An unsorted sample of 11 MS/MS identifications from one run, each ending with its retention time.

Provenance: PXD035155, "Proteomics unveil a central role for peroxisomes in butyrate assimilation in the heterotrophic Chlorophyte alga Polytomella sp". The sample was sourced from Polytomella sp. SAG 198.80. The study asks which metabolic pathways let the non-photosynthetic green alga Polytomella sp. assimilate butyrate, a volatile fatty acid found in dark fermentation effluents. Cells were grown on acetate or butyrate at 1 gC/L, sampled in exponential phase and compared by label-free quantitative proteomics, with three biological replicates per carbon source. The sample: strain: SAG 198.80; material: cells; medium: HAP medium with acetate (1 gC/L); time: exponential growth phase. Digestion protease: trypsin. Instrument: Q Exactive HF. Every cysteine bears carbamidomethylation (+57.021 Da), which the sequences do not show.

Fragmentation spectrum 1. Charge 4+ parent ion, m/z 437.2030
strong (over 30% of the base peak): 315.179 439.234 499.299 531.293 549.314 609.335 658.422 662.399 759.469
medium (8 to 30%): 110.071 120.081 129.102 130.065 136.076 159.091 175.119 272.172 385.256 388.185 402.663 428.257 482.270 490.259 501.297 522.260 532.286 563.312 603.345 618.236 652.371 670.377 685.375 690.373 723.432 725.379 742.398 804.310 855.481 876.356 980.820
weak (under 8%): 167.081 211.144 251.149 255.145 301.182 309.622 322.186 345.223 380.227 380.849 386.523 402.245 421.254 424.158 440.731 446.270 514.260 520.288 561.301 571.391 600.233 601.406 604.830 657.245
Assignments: 175.119 y1+, 272.172 y2+, 385.256 y3+, 499.299 y4+, 685.375 y5+, 742.398 y6+, 618.236 b7+, 309.622 b7++, 804.310 b8+, 402.663 b8++, 255.145 y2-NH3+, 482.270 y4-NH3+, 725.379 y6-NH3+, 600.233 b7-H2O+, 110.071 immonium H, 159.091 immonium W
Matches: {"GHHGGGDWAEGWNLPR": "99%"}
Elution time: 25.3 minutes

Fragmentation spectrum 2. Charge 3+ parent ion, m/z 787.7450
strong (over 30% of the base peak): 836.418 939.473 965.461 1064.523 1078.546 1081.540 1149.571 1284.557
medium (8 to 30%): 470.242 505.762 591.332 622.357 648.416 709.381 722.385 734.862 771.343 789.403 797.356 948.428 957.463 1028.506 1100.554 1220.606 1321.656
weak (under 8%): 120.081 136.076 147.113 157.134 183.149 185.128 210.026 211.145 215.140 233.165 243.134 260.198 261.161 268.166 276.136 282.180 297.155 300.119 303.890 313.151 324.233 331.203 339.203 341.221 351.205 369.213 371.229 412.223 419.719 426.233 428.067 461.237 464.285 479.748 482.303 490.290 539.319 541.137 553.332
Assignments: 147.113 y1+, 260.198 y2+, 490.290 y4+, 591.332 y5+, 722.385 y6+, 836.418 y7+, 965.461 y8+, 1078.546 y9+, 1149.571 y10+, 1220.606 y11+, 1321.656 y12+, 185.128 b2+, 282.180 b3+, 553.332 b6+, 371.229 y3-H2O+, 948.428 y8-NH3+, 648.416 b7-H2O+, 157.134 a2+, 183.149 internal-LP-CO, 211.145 internal-LP, 215.140 internal-TL, 243.134 internal-LE, 268.166 internal-PLG, 369.213 internal-PLGT
Matches: {"ALPLGTLSASETAALENMTTELK": "99%"}
Elution time: 58.7 minutes

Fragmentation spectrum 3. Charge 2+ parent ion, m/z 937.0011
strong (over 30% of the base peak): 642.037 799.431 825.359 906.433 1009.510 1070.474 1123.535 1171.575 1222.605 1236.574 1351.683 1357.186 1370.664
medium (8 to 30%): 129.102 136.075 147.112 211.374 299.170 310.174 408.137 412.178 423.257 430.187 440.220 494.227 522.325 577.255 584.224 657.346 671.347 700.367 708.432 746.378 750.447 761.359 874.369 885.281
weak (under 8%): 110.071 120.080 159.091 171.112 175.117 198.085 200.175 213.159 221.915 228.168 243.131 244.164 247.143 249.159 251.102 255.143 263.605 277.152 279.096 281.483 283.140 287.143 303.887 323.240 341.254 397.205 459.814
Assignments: 147.112 y1+, 310.174 y2+, 423.257 y3+, 522.325 y4+, 708.432 y6+, 1009.510 y9+, 1123.535 y10+, 1222.605 y11+, 228.168 b2+, 341.254 b3+, 750.447 b6+, 1351.683 b12+, 129.102 y1-H2O+, 323.240 b3-H2O+, 200.175 a2+, 120.080 immonium F, 136.075 immonium Y
Matches: {"KVLYFVNEGDSVVLYK": "99%"}
Elution time: 35.4 minutes

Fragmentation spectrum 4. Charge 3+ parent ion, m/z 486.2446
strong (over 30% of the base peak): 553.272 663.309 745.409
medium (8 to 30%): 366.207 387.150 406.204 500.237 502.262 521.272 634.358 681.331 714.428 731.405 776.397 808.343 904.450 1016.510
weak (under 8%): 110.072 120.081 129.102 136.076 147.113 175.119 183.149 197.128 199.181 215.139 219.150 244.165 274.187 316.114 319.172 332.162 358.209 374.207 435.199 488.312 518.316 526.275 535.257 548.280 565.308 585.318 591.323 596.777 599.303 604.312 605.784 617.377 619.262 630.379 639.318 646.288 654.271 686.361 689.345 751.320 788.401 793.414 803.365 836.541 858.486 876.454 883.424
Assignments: 175.119 y1+, 319.172 y3+, 406.204 y4+, 553.272 y5+, 681.331 y6+, 435.199 b3+, 548.280 b4+, 663.309 b5+, 332.162 b5++, 776.397 b6+, 904.450 b7+, 535.257 y5-H2O+, 646.288 b5-NH3+, 876.454 a7+, 120.081 immonium F, 136.076 immonium Y
Matches: {"YRDIDLQFSGSR": "99%"}
Elution time: 20.7 minutes

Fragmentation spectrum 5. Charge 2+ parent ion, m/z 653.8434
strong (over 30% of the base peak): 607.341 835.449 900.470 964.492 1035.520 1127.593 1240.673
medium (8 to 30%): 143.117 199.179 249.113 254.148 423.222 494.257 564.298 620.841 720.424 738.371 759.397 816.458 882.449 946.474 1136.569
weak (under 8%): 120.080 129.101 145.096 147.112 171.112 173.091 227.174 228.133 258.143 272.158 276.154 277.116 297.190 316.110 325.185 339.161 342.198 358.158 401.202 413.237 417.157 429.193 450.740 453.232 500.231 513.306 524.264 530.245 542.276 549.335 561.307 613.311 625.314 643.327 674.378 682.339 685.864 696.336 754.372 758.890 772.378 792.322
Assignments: 147.112 y1+, 276.154 y2+, 423.222 y3+, 494.257 y4+, 607.341 y5+, 720.424 y6+, 835.449 y7+, 964.492 y8+, 1035.520 y9+, 1136.569 y10+, 171.112 b2+, 272.158 b3+, 129.101 y1-H2O+, 258.143 y2-H2O+, 946.474 y8-H2O+, 254.148 b3-H2O+, 325.185 b4-H2O+, 682.339 b7-H2O+, 143.117 a2+, 145.096 internal-TA-CO, 173.091 internal-TA, 199.179 internal-IL-CO, 227.174 internal-IL, 277.116 internal-FE, 316.110 internal-AED, 342.198 internal-DIL, 358.158 internal-EDI, 413.237 internal-DILA, 417.157 internal-TAED, 429.193 internal-AEDI, 120.080 immonium F
Matches: {"GLTAEDILAFEK": "99%"}
Elution time: 42.9 minutes

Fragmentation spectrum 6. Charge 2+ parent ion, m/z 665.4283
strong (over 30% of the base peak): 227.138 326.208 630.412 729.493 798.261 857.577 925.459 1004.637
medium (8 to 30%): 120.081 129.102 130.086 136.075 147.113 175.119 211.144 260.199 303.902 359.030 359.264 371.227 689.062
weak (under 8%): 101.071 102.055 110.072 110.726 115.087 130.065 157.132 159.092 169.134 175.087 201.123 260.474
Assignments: 147.113 y1+, 260.199 y2+, 359.264 y3+, 630.412 y6+, 729.493 y7+, 857.577 y8+, 1004.637 y9+, 227.138 b2+, 326.208 b3+, 129.102 y1-H2O+, 130.086 y1-NH3+, 371.227 internal-VGTL, 120.081 immonium F
Matches: {"(+42.01)-ALVFKVGTLVLK": "99%"}
Elution time: 61.9 minutes

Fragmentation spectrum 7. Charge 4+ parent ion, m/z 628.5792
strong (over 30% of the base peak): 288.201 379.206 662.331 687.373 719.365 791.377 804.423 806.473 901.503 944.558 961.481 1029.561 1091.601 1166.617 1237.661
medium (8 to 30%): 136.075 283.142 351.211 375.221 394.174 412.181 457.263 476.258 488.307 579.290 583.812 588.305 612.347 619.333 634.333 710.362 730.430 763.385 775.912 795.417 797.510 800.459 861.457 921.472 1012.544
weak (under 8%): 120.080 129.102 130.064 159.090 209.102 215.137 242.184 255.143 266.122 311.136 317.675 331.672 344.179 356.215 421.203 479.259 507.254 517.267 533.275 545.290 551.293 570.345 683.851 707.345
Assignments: 288.201 y2+, 517.267 y4+, 588.305 y5+, 687.373 y6+, 800.459 y7+, 901.503 y8+, 1029.561 y9+, 1166.617 y10+, 583.812 y10++, 1237.661 y11+, 619.333 y11++, 683.851 y12++, 719.365 y13++, 775.912 y14++, 804.423 y15++, 209.102 b2+, 266.122 b3+, 379.206 b4+, 476.258 b5+, 662.331 b6+, 331.672 b6++, 791.377 b7+, 961.481 b9+, 710.362 y13-H2O++, 795.417 y15-H2O++, 351.211 a4+, 763.385 a7+, 215.137 internal-TL, 159.090 immonium W
Matches: {"HAGLPWELGLAEAHQTLVANDLR": "99%"}
Elution time: 46.9 minutes

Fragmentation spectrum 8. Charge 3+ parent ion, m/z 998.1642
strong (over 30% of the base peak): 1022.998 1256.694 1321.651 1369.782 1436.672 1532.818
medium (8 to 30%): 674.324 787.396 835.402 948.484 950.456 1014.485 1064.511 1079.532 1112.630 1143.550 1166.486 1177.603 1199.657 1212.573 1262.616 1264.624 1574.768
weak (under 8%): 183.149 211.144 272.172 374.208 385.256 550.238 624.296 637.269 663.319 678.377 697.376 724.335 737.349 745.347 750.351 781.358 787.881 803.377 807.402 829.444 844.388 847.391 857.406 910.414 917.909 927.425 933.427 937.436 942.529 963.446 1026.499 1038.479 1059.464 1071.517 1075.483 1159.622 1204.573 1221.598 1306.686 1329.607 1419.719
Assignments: 272.172 y2+, 385.256 y3+, 674.324 y5+, 787.396 y6+, 950.456 y7+, 1064.511 y8+, 1177.603 y9+, 1264.624 y10+, 1321.651 y11+, 1436.672 y12+, 844.388 y14++, 1022.998 y17++, 1079.532 y18++, 1212.573 y20++, 835.402 b7+, 948.484 b8+, 1419.719 b12+, 624.296 y10-NH3++, 1014.485 y17-NH3++, 183.149 internal-IP-CO, 211.144 internal-IP, 550.238 internal-PWHE, 663.319 internal-PWHEI, 724.335 internal-PLFNHD
Matches: {"VVSPWHEIPLFNHDGSLNYICEIPR": "99%"}
Elution time: 51.3 minutes

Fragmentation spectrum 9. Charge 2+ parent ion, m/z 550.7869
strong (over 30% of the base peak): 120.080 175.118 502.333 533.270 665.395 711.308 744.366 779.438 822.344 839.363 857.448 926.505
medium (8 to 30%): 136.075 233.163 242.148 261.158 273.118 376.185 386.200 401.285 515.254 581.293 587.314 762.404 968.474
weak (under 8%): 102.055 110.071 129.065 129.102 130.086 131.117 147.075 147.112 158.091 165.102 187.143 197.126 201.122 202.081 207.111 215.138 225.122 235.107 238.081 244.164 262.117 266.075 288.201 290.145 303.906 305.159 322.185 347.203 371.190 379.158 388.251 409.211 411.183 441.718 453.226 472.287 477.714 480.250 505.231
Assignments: 175.118 y1+, 288.201 y2+, 401.285 y3+, 502.333 y4+, 665.395 y5+, 779.438 y6+, 926.505 y7+, 158.091 y1-NH3+, 762.404 y6-NH3+, 147.075 a2+, 379.158 internal-NYT, 120.080 immonium F, 136.075 immonium Y
Matches: {"SSFNYTLLR": "99%"}
Elution time: 30.7 minutes

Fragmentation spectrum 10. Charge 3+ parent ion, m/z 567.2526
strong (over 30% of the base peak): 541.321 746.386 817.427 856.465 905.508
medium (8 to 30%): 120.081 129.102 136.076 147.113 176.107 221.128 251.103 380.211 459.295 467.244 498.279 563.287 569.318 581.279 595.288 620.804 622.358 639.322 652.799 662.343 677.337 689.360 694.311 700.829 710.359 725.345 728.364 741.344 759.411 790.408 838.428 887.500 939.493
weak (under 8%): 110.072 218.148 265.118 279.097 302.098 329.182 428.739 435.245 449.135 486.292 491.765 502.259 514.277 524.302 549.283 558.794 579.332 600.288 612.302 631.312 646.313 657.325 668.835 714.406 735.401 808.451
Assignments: 147.113 y1+, 218.148 y2+, 459.295 y4+, 622.358 y5+, 759.411 y6+, 380.211 y6++, 856.465 y7+, 428.739 y7++, 502.259 y8++, 595.288 y10++, 652.799 y11++, 129.102 y1-H2O+, 329.182 y3-NH3+, 563.287 y10-CH4SO++, 620.804 y11-CH4SO++, 221.128 a2+, 302.098 internal-DGE, 449.135 internal-M(+15.99)DGE, 639.322 internal-PHYLQ, 710.359 internal-PHYLQA, 110.072 immonium H, 120.081 immonium F, 136.076 immonium Y
Matches: {"FTM(+15.99)DGEM(+15.99)PHYLQAK": "99%"}
Elution time: 12.8 minutes

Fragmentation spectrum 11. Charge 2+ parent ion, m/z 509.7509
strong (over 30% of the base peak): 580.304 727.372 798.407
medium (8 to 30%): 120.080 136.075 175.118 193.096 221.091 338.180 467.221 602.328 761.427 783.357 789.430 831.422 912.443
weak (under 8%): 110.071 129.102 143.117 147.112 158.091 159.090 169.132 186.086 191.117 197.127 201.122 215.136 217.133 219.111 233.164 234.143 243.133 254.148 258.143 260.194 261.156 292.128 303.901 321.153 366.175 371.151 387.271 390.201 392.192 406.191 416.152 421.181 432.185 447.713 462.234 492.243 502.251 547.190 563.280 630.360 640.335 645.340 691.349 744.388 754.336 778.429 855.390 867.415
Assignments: 175.118 y1+, 338.180 y2+, 467.221 y3+, 580.304 y4+, 727.372 y5+, 798.407 y6+, 221.091 b2+, 292.128 b3+, 158.091 y1-NH3+, 321.153 y2-NH3+, 563.280 y4-NH3+, 421.181 b4-H2O+, 193.096 a2+, 191.117 internal-AF-CO, 215.136 internal-LE-CO, 219.111 internal-AF, 233.164 internal-FL-CO, 243.133 internal-LE, 261.156 internal-FL, 390.201 internal-FLE, 406.191 internal-LEY, 120.080 immonium F, 136.075 immonium Y
Matches: {"GYAFLEYR": "99%"}
Elution time: 31.7 minutes